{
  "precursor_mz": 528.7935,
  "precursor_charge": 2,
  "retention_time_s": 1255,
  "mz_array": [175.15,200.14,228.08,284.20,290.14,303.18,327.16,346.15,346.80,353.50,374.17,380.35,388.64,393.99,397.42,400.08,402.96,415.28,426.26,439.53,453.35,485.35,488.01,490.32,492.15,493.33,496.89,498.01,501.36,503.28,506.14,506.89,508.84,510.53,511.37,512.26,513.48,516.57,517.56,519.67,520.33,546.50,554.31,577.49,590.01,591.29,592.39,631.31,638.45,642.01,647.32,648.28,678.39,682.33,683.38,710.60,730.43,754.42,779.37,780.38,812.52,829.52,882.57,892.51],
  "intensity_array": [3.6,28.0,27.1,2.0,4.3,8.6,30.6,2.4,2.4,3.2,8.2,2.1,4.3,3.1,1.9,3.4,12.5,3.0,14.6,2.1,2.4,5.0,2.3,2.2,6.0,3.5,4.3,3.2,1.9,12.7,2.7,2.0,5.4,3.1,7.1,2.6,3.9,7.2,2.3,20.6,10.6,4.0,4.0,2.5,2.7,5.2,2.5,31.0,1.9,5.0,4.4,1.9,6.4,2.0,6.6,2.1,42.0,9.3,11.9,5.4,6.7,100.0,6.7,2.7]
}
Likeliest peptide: (+57.02)-AVVVQEAQR
Confidence: 70%
Other possibilities: none of these - 30%
Observed mass: 1055.572 Da
Matched peaks:
175.15  y1
200.14  a2
228.08  b2
303.18  y2
327.16  b3
374.17  y3
415.28  y7++
426.26  b4
485.35  y4-H2O
503.28  y4
519.67  precursor-H2O++
554.31  b5
631.31  y5
683.38  b6
730.43  y6
754.42  b7
812.52  y7-NH3
829.52  y7
882.57  b8

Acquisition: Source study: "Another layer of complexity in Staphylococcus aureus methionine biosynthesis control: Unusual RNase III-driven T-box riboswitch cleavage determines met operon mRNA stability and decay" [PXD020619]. Material from Staphylococcus aureus subsp. aureus str. Newman was analysed. The sample: strain: Newman; material: cells; medium: chemically defined medium without methionine; treatment: methionine addition after methionine deprivation; dose: 10 mM methionine; time: 60 min after methionine addition; method: Orbitrap Elite, label-free. The protease here was trypsin. Method used for fragmentation: CID. Low-resolution MS/MS; allow 0.5 m/z on fragment masses.